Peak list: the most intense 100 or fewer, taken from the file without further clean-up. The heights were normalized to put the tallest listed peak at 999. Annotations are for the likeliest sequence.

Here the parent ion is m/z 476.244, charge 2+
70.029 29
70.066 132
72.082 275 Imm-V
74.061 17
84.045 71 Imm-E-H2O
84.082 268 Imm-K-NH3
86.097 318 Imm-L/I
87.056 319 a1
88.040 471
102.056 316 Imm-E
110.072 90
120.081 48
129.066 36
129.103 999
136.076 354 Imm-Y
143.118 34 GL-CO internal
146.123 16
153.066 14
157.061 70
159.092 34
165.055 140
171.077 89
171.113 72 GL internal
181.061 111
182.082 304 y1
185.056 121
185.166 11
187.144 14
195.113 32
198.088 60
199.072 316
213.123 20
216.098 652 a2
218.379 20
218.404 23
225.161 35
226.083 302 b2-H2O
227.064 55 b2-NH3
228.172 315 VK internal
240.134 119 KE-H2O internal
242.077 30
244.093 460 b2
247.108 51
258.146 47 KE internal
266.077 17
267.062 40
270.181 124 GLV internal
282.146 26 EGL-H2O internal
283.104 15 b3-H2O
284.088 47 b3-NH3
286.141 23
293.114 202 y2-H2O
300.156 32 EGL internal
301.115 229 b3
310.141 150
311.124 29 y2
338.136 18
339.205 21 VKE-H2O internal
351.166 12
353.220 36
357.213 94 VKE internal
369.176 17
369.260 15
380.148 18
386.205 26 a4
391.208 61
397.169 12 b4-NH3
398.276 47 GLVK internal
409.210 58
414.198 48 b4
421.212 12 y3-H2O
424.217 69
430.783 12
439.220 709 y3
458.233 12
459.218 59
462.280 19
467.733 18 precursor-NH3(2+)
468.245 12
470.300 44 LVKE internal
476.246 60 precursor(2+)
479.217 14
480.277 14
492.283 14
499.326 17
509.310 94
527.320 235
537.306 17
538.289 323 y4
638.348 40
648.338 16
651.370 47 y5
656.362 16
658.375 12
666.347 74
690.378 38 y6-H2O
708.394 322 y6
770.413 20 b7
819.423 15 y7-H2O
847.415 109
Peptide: NEGLVKEY [99%]
Calculated mass: 950.4709 Da; Bonds covered: 6 of 7; Organism: Homo sapiens; Precursor neutral mass: 950.473 Da; Residues whose order the peaks leave open: N1-E2

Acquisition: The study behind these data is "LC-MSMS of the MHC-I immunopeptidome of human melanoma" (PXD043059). The material is from Homo sapiens. Conditions of this sample: extract: MHC class I immunoprecipitated peptides. Note that the peptides were measured with no protease digestion. Mass spectrometer used: orbitrap.